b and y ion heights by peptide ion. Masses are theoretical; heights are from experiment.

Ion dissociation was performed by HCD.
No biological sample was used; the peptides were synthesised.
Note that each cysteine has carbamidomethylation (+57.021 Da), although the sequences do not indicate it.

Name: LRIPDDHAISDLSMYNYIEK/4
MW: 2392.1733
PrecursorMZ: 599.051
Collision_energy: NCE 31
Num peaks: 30
147.113 7 y1
270.192 1 b2
276.155 9 y2
383.277 2 b3
389.239 9 y3
415.208 3 y6++
424.225 18 b7++
459.743 37 b8++
478.584 3 b13+++
480.728 1 y7++
516.285 23 b9++
524.244 1 y8++
552.303 11 y4
559.801 7 b10++
595.356 8 b5
617.315 100 b11++
666.346 23 y5
673.857 19 b12++
710.383 13 b6
717.373 24 b13++
773.877 4 y13++
782.893 1 b14++
829.409 42 y6
847.442 5 b7
864.425 1 b15++
918.479 4 b8
921.446 3 b16++
960.450 13 y7
1031.563 1 b9
1047.482 4 y8

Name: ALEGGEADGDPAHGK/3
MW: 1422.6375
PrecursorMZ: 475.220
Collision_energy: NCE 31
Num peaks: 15
147.113 35 y1
185.128 56 b2
204.134 36 y2
255.145 21 y5++
341.193 23 y3
398.683 17 y8++
434.201 23 y9++
509.283 100 y5
555.744 44 y12++
557.257 11 b6
620.265 31 y13++
624.310 17 y6
681.331 49 y7
796.358 54 y8
867.396 40 y9

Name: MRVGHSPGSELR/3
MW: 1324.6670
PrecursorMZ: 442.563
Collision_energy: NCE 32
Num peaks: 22
175.119 18 y1
288.149 6 b2
288.203 40 y2
291.152 62 b5++
329.680 70 y6++
334.668 34 b6++
373.196 4 y7++
383.195 3 b7++
387.217 2 b3
411.706 2 b8++
417.246 5 y3
444.239 20 b4
455.222 2 b9++
504.278 17 y4
519.743 2 b10++
561.299 83 y5
576.285 1 b11++
581.298 34 b5
597.821 1 y11++
658.352 100 y6
668.330 16 b6
745.384 13 y7

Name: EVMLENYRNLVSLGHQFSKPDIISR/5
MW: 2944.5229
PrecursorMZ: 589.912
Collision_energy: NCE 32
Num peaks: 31
175.119 16 y1
229.118 61 b2
262.151 14 y2
350.703 80 y6++
360.159 5 b3
414.751 5 y7++
443.242 25 y11+++
458.267 3 y8++
462.249 13 y12+++
473.243 7 b4
488.319 79 y4
499.944 10 y13+++
528.955 29 y14+++
531.801 14 y9++
561.977 6 y15+++
595.830 27 y10++
603.346 26 y5
664.359 29 y11++
692.870 54 y12++
700.399 100 y6
744.075 9 y19+++
749.412 23 y13++
782.089 26 y20+++
792.928 90 y14++
825.103 55 y21+++
828.494 10 y7
842.462 15 y15++
862.798 25 y22+++
915.526 22 y8
1062.594 24 y9
1190.653 11 y10

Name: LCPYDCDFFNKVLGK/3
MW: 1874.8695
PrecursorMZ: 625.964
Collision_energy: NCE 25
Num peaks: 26
147.113 1 y1
204.134 3 y2
274.122 22 b2
317.218 2 y3
329.716 1 y6++
403.250 1 y7++
416.287 1 y4
476.784 1 y8++
534.238 1 b4
534.298 1 y9++
544.382 1 y5
614.313 1 y10++
658.425 1 y6
671.827 3 y11++
753.358 3 y12++
780.336 1 b12++
801.885 100 y13++
805.493 1 y7
881.900 2 y14++
924.323 1 b7
952.561 1 y8
1067.588 1 y9
1071.391 1 b8
1227.619 1 y10
1342.646 1 y11
1505.709 1 y12

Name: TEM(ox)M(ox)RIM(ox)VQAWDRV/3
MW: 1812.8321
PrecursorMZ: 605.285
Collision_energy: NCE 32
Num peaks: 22
118.086 4 y1
231.098 52 b2
274.187 22 y2
341.138 8 b5++
378.133 4 b3
387.698 3 y6++
389.214 14 y3
397.680 9 b6++
471.198 30 b7++
575.294 52 y4
645.343 19 y10++
646.331 100 y5
681.269 6 b5
718.860 25 y11++
774.389 45 y6
792.378 54 y12++
794.354 8 b6
856.899 8 y13++
873.458 25 y7
941.389 5 b7
1020.493 6 y8
1040.457 6 b8